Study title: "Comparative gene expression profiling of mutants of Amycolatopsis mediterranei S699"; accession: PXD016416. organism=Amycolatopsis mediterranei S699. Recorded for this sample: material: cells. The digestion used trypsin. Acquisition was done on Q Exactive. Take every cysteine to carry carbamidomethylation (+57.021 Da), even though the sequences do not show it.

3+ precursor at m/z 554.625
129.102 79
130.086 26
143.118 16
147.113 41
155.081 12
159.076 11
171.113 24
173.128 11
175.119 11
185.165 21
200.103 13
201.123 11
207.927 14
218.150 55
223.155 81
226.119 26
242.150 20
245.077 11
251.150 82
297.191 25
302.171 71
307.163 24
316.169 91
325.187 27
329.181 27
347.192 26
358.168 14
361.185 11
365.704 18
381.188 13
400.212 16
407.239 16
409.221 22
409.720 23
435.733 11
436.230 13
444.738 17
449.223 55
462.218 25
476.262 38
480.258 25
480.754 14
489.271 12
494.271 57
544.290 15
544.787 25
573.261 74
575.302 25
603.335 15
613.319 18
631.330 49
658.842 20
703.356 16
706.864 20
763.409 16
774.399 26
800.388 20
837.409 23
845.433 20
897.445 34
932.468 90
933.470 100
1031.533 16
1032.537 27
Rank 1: HLGVSHVSAAQLDEAK [99%]
Modified residues: none; Molecular formula: C71H116N22O24; Theoretical neutral mass: 1660.8533 Da; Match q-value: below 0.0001; Protein: Oxidoreductase (RAM_41750, A0A9R0P5V8); Species: Amycolatopsis mediterranei; Residues whose order the peaks leave open: H1-L2, G3-V4
Explained peaks: {"129.102": "y1-H2O", "130.086": "y1-NH3", "143.118": "int. LG-CO", "147.113": "y1", "159.076": "int. SA", "171.113": "int. LG", "200.103": "int. AQ", "201.123": "y2-NH3", "218.150": "y2", "223.155": "a2", "242.150": "int. QL", "245.077": "int. DE", "251.150": "b2", "307.163": "b6-H2O^2+", "316.169": "b6^2+", "329.181": "y3-H2O", "347.192": "y3", "365.704": "b7^2+", "381.188": "int. GVSH", "400.212": "b8-H2O^2+", "407.239": "b4", "409.221": "b8^2+", "409.720": "b8^2+ isotope", "435.733": "b9-H2O^2+", "444.738": "b9^2+", "462.218": "y4", "476.262": "b5-H2O", "480.258": "b10^2+", "494.271": "b5", "544.290": "b11^2+", "575.302": "y5", "603.335": "a6", "613.319": "b6-H2O", "631.330": "b6", "703.356": "y6", "774.399": "y7", "845.433": "y8", "932.468": "y9", "933.470": "y9 isotope", "1031.533": "y10"}
Looks chimeric with: VLPGAVPDGER (2+), giving y1 175.119, y3 361.185, y5 573.261, y8 800.388, y9 897.445